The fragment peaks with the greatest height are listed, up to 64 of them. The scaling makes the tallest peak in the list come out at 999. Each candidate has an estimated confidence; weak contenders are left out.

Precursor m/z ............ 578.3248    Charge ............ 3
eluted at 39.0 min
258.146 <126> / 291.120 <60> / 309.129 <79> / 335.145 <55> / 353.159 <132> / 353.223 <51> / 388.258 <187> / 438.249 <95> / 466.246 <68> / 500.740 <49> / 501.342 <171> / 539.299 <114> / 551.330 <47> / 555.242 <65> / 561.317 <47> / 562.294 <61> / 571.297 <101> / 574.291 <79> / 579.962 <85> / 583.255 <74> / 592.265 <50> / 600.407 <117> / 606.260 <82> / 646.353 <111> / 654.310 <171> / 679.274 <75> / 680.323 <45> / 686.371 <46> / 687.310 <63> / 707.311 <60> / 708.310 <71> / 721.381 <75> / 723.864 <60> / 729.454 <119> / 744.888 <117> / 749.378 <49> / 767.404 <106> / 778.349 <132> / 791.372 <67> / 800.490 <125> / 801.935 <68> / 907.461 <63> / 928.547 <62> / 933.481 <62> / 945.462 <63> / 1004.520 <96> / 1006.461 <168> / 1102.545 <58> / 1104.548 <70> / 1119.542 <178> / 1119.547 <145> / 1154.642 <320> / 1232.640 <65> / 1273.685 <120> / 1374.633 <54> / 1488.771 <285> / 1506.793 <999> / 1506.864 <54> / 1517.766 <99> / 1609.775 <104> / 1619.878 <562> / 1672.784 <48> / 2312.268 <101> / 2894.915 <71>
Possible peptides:
1) LINTHPEQAEVIIQK [99%]
Formula: C77H129N21O24
Calculated monoisotopic mass: 1731.9519 Da
Precursor mass error: +0.4 ppm
Cleavages seen: 10 of 14
Observed mass: 1731.953 Da
Order not fixed by the main ion series: N3-T4, P6-E7, I13-K15
Matched peaks: 258.146: y2-NH3, 335.145: internal-NTH-H2O, 353.159: internal-NTH, 388.258: y3, 466.246: internal-INTH, 501.342: y4, 555.242: internal-PEQAE, 561.317: b5-H2O, 562.294: b5-NH3, 600.407: y5, 646.353: y11²⁺, 654.310: internal-PEQAEV, 721.381: b13-NH3²⁺, 729.454: y6, 744.888: y13-H2O²⁺, 800.490: y7, 801.935: y14-NH3²⁺, 928.547: y8, 933.481: b8, 1004.520: b9, 1154.642: y10, 1232.640: b11, 1273.685: y11-H2O, 1488.771: y13-H2O, 1506.793: y13, 1619.878: y14

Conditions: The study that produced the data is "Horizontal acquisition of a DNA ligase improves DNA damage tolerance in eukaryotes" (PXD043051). Sample from Adineta vaga. Sample details: material: whole animal soluble protein extract. enzyme=trypsin. Note that the instrument was timsTOF Pro.